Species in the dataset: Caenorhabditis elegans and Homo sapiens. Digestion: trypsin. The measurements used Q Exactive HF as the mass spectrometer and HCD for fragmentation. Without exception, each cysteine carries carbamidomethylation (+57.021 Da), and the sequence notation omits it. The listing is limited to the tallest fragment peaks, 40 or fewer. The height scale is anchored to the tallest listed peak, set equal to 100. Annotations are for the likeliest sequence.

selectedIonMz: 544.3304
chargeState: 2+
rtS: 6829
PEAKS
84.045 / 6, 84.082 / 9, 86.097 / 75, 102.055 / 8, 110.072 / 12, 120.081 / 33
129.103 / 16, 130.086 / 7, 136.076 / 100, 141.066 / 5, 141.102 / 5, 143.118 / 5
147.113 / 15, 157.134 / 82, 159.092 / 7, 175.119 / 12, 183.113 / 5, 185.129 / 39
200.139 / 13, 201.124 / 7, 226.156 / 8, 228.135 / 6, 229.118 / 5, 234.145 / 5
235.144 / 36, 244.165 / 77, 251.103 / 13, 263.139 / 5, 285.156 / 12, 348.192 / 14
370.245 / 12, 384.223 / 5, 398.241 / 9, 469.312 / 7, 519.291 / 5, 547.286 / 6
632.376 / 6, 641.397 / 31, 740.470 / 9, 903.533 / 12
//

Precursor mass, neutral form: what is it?
From (m/z − 1.00728) × 2 we get 1086.646 Da.

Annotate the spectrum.
Y immonium at 136.08, a2 at 157.13, y2 at 244.17, L/I immonium at 86.10, b2 at 185.13, int. YV-CO at 235.14, y7 at 641.40, y1-H2O at 129.10, y1 at 147.11, b3 at 348.19, int. GGLG at 285.16, y9 at 903.53, K-NH3 immonium at 84.08, y8 at 740.47, y2-H2O at 226.16, y1-NH3 at 130.09, int. GGL at 228.14, int. YV at 263.14

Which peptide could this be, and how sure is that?
1. AIYVGGLGIPK | very strong